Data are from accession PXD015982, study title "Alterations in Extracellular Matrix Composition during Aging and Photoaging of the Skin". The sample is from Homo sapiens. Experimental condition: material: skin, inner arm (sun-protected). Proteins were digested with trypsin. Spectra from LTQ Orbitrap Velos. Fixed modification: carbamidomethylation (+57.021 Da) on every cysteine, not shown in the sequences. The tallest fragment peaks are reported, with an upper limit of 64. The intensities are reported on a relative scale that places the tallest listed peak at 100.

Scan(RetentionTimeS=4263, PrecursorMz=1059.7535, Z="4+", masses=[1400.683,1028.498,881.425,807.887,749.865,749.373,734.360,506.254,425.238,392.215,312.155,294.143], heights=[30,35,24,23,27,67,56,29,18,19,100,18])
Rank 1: EVTICQNNEDFAVLKPVDPDGPENGPPFQFFLDNSASK
Reliability: toss-up
Measured neutral mass: 4234.985 Da
Peak annotations: 312.155 = b3-H2O | 392.215 = y4 | 425.238 = b4-H2O | 506.254 = y5 | 734.360 = y7 | 749.373 = y13²⁺ | 881.425 = y8 | 1028.498 = y9 | 1400.683 = y12